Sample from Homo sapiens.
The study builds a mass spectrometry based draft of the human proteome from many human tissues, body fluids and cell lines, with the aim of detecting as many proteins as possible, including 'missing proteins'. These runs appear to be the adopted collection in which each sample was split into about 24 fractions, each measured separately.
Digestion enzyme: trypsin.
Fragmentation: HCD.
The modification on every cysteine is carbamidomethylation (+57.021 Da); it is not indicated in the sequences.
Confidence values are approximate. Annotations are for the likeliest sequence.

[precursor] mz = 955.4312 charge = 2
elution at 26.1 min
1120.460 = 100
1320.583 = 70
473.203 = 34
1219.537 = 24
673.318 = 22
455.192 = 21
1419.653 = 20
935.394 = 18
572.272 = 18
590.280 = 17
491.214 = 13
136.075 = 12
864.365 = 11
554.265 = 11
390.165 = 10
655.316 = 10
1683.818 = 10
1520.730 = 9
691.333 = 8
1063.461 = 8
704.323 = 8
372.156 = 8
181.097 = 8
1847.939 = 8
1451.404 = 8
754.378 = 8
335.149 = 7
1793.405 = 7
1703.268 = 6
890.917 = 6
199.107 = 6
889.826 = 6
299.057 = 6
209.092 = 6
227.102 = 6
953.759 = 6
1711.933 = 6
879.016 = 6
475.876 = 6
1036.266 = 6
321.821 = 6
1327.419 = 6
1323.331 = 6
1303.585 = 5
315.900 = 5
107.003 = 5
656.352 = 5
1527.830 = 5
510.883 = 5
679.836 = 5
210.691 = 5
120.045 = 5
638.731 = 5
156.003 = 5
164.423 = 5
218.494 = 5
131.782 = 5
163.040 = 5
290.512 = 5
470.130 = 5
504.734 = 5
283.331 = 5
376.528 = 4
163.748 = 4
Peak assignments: 335.15 (y(2) +CR), 704.32 (y(6)), 935.39 (y(8) +AC), 1063.46 (y(9) +Q), 1120.46 (y(10) +G), 1219.54 (y(11) +V), 1419.65 (y(13) +VT), 890.92 (y(16)^2 +PYT), 227.10 (b(2) +[Acetyl]-SP), 390.17 (b(3) +Y), 491.21 (b(4) +T), 590.28 (b(5) +V), 691.33 (b(6) +T), 1320.58 (b(12)), 209.09 (b(2)-H2O), 372.16 (b(3)-H2O), 473.20 (b(4)-H2O), 572.27 (b(5)-H2O), 673.32 (b(6)-H2O), 1303.59 (b(12)-NH3), 199.11 (a(2)), 136.08 (imm Y)
Sequence: [Acetyl]-SPYTVTVGQACNPSACR (confident)
Chemical formula: C78H124N24O28S2
Theoretical neutral mass: 1908.8458 Da
Error: +1.1 ppm
Share of listed intensity explained: 61%
Bonds covered: 12 of 16
Source protein: Filamin-A (FLNA, P21333)
Species: Homo sapiens
Order not fixed by the main ion series: A10-C11, P13-A15, C16-R17